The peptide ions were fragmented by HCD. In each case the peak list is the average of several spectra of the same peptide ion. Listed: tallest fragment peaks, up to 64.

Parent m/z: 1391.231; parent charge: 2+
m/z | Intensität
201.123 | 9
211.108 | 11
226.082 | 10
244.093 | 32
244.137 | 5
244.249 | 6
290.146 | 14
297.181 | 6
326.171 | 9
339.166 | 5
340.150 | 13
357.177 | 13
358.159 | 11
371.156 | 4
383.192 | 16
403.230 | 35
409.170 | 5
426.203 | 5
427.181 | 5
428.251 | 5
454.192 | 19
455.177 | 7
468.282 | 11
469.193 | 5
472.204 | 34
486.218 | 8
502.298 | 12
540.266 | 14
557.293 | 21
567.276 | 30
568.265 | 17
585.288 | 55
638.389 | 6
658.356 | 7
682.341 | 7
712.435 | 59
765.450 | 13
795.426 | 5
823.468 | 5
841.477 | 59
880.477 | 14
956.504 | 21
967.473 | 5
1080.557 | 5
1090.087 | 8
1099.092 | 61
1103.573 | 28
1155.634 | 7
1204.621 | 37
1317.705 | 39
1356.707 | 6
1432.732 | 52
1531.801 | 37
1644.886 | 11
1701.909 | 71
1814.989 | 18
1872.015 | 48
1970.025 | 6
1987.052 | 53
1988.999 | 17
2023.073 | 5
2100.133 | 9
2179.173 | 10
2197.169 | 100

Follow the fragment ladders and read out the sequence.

Precursor: m/z 1391.231; charge: 2+; neutral mass: 2780.447 Da.

y ladder (C-terminus first), start = water + proton (19.018):
y2 290.146: +271.128 = perhaps D + R (order unknown)
y3 403.230: +113.084 = L/I
y4 502.298: +99.068 = V
y6 712.435: +210.137 = perhaps L/I + P (order unknown)
y7 841.477: +129.042 = E
y8 956.504: +115.027 = D
y9 1103.573: +147.069 = F
y10 1204.621: +101.048 = T
y11 1317.705: +113.084 = L/I
y12 1432.732: +115.027 = D
y13 1531.801: +99.069 = V
y14 1644.886: +113.085 = L/I
y15 1701.909: +57.023 = G
y16 1814.989: +113.080 = L/I
y17 1872.015: +57.026 = G
y18 1987.052: +115.037 = a gap consistent with D
y19 2100.133: +113.081 = L/I
y20 2197.169: +97.036 = P
Going from the last y ion to the whole peptide (MH+): 584.29 = a stretch that the mass alone does not identify

b series, N-terminal residue first, counted from a proton (1.007):
b? 358.159: +357.152 = a stretch that the mass alone does not identify
b? 472.204: +114.045 = N
b? 585.288: +113.084 = L/I
b? 682.341: +97.053 = P
b? 795.426: +113.085 = L/I
b? 967.473: +172.047 = perhaps D + G (order unknown)
b? 1080.557: +113.084 = L/I

Result: <gap 357.152>NLPL<gap 115.037>GLGLVDLTFDE<gap 210.137>VL<gap 271.128>, incomplete where a mass is shown. L stands for leucine or isoleucine, which have the same mass.

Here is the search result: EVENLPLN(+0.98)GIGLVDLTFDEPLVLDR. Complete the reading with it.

357.152 = EVE (calculated 357.154)
115.037 = N(+0.98) (calculated 115.027)
210.137 = PL (calculated 210.137)
271.128 = DR (calculated 271.128)
Peptide mass: 2780.448 Da (calculated).

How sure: 99%
Assigned peaks: 201.123 -> a2; 211.108 -> b2-H2O; 226.082 -> int. EN-H2O; 244.093 -> int. EN; 290.146 -> y2; 326.171 -> int. PLN(+0.98); 339.166 -> int. ENL-H2O; 340.150 -> b3-H2O; 357.177 -> int. ENL; 358.159 -> b3; 383.192 -> int. PLN(+0.98)G; 403.230 -> y3; 454.192 -> b4-H2O; 455.177 -> b4-NH3; 472.204 -> b4; 502.298 -> y4; 557.293 -> a5; 567.276 -> b5-H2O; 568.265 -> b5-NH3; 585.288 -> b5; 682.341 -> b6; 712.435 -> y6; 795.426 -> b7; 823.468 -> y7-H2O; 841.477 -> y7; 956.504 -> y8; 967.473 -> b9; 1080.557 -> b10; 1090.087 -> y20-H2O++; 1099.092 -> y20++; 1103.573 -> y9; 1155.634 -> y21++; 1204.621 -> y10; 1317.705 -> y11; 1432.732 -> y12; 1531.801 -> y13; 1644.886 -> y14; 1701.909 -> y15; 1814.989 -> y16; 1872.015 -> y17; 1970.025 -> y18-NH3; 1987.052 -> y18; 2100.133 -> y19; 2179.173 -> y20-H2O; 2197.169 -> y20